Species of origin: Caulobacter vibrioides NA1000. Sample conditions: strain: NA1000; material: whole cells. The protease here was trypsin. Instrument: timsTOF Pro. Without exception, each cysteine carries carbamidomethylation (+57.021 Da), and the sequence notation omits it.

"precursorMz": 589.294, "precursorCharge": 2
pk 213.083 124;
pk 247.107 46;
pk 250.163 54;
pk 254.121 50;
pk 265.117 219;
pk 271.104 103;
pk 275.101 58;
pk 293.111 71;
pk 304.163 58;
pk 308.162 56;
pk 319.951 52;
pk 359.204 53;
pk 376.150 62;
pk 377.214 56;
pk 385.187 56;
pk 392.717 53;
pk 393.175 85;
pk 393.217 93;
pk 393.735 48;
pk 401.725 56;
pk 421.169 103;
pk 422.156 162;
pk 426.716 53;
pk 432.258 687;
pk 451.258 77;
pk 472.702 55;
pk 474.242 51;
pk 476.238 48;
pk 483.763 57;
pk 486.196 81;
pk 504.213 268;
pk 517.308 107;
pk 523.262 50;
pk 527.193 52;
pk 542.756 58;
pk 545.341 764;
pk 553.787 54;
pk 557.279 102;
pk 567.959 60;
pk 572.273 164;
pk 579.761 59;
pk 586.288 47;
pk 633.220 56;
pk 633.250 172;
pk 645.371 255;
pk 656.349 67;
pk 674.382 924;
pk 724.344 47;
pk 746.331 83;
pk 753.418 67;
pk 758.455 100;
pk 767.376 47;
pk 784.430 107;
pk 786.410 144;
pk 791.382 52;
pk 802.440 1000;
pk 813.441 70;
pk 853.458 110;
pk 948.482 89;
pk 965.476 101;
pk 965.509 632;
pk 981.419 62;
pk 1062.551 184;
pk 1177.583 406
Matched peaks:
* 213.08 = b2
* 376.15 = b3
* 392.72 = y7-18^2
* 393.22 = y7-17^2
* 401.73 = y7^2
* 421.17 = int YQE
* 432.26 = y4
* 474.24 = y8-18^2
* 486.20 = b4-18
* 504.21 = b4
* 523.26 = y9-17^2
* 545.34 = y5
* 633.25 = b5
* 674.38 = y6
* 746.33 = b6
* 784.43 = y7-18
* 802.44 = y7
* 948.48 = y8-17
* 965.51 = y8
* 1062.55 = y9
* 1177.58 = p
Interpretation: DPYQELGVTR - 99%
PTMs: none
Explained intensity: 64%
Stretches of unproven order: G7-R10